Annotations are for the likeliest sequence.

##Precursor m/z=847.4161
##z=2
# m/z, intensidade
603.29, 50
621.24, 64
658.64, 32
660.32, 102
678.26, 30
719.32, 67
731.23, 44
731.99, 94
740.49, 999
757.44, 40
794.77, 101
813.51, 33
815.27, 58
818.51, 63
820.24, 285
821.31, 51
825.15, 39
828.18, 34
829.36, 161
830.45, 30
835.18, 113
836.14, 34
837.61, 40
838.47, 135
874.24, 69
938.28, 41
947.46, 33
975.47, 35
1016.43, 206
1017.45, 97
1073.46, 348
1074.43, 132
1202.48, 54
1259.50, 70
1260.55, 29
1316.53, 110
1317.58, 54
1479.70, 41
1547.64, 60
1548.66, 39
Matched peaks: [(603.29, "b6-H2O+"), (621.24, "b6+"), (658.64, "y13++"), (660.32, "b7-H2O+"), (678.26, "b7+"), (719.32, "y6+"), (731.23, "y14-H2O++"), (740.49, "y14++"), (820.24, "y7+"), (821.31, "y7+ iso1"), (838.47, "precursor-H2O++"), (874.24, "b9+"), (947.46, "a10+"), (975.47, "b10+"), (1016.43, "y9+"), (1017.45, "y9+ iso1"), (1073.46, "y10+"), (1074.43, "y10+ iso1"), (1202.48, "y11+"), (1259.50, "y12+"), (1260.55, "y12+ iso1"), (1316.53, "y13+"), (1317.58, "y13+ iso1"), (1479.70, "y14+"), (1547.64, "b15+"), (1548.66, "b15+ iso1")]
What it could be: {"TIYGGEGPVTNTEEVK": "99%"}
Mods: none
Elemental formula: C73H116N18O28
Theoretical neutral mass: 1692.8206 Da
Mass error: -1.8 ppm
Matched intensity: 79%
Bonds covered: 9 of 15
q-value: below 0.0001
Neutral mass: 1692.818 Da
Residues whose order the peaks leave open: T1-I2, P8-V9, N11-V15

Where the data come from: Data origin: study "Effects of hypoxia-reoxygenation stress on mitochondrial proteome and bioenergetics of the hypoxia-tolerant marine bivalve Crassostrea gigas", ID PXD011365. The sample material stems from Magallana gigas. Sample conditions: material: gill mitochondria; extract: phosphoprotein-enriched mitochondrial proteins. The proteins were cleaved with trypsin. The fragment scans are low resolution (about ±0.5 m/z).